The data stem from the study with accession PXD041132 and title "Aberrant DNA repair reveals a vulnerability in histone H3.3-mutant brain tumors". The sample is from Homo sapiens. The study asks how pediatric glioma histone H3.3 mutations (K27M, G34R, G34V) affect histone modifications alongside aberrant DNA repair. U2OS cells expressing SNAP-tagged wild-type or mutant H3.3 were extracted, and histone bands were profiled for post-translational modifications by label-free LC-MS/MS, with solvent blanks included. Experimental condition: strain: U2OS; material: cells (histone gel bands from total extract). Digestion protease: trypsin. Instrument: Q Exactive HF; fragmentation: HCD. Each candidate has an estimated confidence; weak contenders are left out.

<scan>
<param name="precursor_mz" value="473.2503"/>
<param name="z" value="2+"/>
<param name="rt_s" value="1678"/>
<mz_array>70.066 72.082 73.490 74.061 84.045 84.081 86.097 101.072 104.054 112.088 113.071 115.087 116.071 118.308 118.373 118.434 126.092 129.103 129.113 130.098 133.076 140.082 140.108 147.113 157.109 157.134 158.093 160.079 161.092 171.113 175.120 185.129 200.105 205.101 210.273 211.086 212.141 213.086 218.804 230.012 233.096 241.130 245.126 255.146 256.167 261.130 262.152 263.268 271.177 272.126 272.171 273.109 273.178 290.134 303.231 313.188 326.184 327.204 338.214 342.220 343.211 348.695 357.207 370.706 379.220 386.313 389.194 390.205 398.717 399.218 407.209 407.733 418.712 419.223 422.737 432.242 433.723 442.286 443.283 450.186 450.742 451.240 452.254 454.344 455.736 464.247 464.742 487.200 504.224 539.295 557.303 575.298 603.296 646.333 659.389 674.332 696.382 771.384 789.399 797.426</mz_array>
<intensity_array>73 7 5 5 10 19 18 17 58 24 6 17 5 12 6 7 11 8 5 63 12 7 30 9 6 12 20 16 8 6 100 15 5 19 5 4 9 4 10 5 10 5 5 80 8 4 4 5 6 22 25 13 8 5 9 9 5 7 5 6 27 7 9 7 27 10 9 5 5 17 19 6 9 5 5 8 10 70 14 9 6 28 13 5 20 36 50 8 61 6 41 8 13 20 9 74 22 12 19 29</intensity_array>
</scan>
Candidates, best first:
1. MTRDVAPR, probability 99%
Precursor mass error: -0.1 ppm
Intensity explained: 58%
Protein: Tryptophan--tRNA ligase, cytoplasmic (WARS1, P23381)
Position in protein: 319-326
Taxon: Homo sapiens
Measured neutral mass: 944.486 Da
Residues the ladder does not order: none
Peak identities: {"imm(P)": 70.066, "imm(V)": 72.082, "imm(T)": 74.061, "imm(M)": 104.054, "imm(R-NH3)": 112.088, "imm(R)": 129.113, "y1-H2O": 157.109, "y1-NH3": 158.093, "int(VA)": 171.113, "y1": 175.120, "a2": 205.101, "b2": 233.096, "y2-NH3": 255.146, "y2": 272.171, "y3-NH3": 326.184, "y3": 343.211, "y6-NH3²⁺": 348.695, "y6²⁺": 357.207, "b3": 389.194, "y7-NH3²⁺": 399.218, "y7²⁺": 407.733, "y4": 442.286, "precursor-H2O²⁺": 464.247, "precursor-NH3²⁺": 464.742, "b4-NH3": 487.200, "b4": 504.224, "y5-H2O": 539.295, "y5": 557.303, "a5": 575.298, "b5": 603.296, "a6": 646.333, "b6": 674.332, "y6-NH3": 696.382, "b7": 771.384, "y7-NH3": 797.426}